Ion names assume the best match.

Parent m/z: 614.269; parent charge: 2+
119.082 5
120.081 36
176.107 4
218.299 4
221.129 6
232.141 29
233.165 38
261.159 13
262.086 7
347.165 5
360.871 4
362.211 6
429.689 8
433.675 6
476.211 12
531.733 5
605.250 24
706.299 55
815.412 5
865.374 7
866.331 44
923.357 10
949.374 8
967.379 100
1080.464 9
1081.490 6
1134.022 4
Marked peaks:
* 232.141 = y2
* 347.165 = y3
* 476.211 = y4
* 605.250 = y5
* 706.299 = y6
* 866.331 = y7
* 433.675 = y7++
* 967.379 = y8
* 1080.464 = y9
* 261.159 = b2
* 362.211 = b3
* 949.374 = y8-H2O
* 531.733 = y9-H2O++
* 233.165 = a2
* 262.086 = internal TC(+57.02)
* 120.081 = imm(F)
Sequence: FLTC(+57.02)TEEDGR
Estimated confidence: near certain, 99%
Modifications: carbamidomethylation on C4
Formula: C50H78N14O20S
Bonds covered: 8 of 9
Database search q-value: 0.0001
Precursor neutral mass: 1226.523 Da
Order not shown by the fragments: G9-R10

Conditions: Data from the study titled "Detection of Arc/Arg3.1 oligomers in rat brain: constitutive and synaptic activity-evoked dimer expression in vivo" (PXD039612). Species sampled: Rattus norvegicus. The protease used was trypsin. Instrument: Orbitrap Exploris 480 (fragmentation by HCD).